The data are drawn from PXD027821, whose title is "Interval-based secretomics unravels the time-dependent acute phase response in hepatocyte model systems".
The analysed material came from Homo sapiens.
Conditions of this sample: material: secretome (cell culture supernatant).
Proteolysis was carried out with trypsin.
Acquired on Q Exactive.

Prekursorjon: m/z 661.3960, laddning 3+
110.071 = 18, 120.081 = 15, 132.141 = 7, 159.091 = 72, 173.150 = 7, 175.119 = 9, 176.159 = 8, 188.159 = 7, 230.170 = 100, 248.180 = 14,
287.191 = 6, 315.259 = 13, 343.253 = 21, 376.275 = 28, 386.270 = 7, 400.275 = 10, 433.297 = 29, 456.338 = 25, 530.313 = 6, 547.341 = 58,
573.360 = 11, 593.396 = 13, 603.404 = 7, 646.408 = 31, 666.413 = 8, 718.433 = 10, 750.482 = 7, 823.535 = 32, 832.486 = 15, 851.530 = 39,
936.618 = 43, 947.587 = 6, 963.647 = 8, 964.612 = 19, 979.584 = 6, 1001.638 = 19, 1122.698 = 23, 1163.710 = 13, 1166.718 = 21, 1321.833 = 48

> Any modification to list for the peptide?
Yes. Present: a TMT 6/10/11-plex tag on the N-terminus and a TMT 6/10/11-plex tag on K13.

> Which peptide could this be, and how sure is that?
(tmt)-RLPSPALWWVNGK(tmt), high, 99%

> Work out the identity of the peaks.
  159.091 immonium W
  230.170 tag ion
  376.275 y1
  386.270 b1
  433.297 y2
  530.313 y3-NH3
  547.341 y3
  646.408 y4
  666.413 b4-NH3
  823.535 a6
  832.486 y5
  851.530 b6
  936.618 a7
  947.587 b7-NH3
  964.612 b7

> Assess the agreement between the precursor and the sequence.
Using the theoretical m/z of 661.3962, one obtains an error of -0.3 ppm.

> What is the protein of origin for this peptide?
Acyl-coenzyme A synthetase ACSM2A, mitochondrial (ACSM2A, Q08AH3), residues 63 to 75 (shared; other genes: 1).

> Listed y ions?
y1, y2, y3, y4 and y5.

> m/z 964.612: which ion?
The peak at m/z 964.612 is the ion b7, which here means the first 7 residues (RLPSPAL), charge 1+.